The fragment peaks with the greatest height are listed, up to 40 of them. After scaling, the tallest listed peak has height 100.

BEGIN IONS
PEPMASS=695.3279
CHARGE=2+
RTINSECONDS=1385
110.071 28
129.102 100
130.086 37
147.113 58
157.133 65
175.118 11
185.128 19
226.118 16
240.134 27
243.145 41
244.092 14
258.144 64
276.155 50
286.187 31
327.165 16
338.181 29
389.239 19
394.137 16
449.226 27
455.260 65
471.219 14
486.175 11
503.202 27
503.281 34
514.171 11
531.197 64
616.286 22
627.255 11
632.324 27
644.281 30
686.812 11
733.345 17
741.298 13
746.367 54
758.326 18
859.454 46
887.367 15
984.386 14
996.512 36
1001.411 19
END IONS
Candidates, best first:
1. KNC[Trioxidation]HLNENIEK [0.90]
Modified residues: trioxidation on C3
Intensity explained: 74%
Protein: Isopentenyl-diphosphate Delta-isomerase 1 (IDI1, Q13907)
Residues: 37-47
Measured neutral mass: 1388.641 Da
Fragment assignments:
y1 +K: 147.113
y2 +E: 276.155
y3 +I: 389.239
y4 +N: 503.281
y5 +E: 632.324
y6 +N: 746.367
y7 +L: 859.454
y8 +H: 996.512
b2 +KN: 243.145
b3 +C[Trioxidation]: 394.137
b4 +H: 531.197
b5 +L: 644.281
b6 +N: 758.326
b7 +E: 887.367
b8 +N: 1001.411
y1-H2O: 129.102
y1-NH3: 130.086
y2-H2O: 258.144
b2-NH3: 226.118
b4-NH3: 514.171
b5-NH3: 627.255
b6-NH3: 741.298
b8-NH3: 984.386
a4: 503.202
a5: 616.286
parent-NH3 2+: 686.812
int. NE: 244.092
int. LNEN: 471.219
imm H: 110.071

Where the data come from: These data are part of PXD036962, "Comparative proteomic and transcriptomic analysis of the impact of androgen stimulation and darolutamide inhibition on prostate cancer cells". The material is from Homo sapiens. Experimental condition: strain: VCaP; material: prostate cancer cell line. The peptides come from proteins digested with trypsin. Acquisition details: instrument Q Exactive Plus, fragmentation HCD.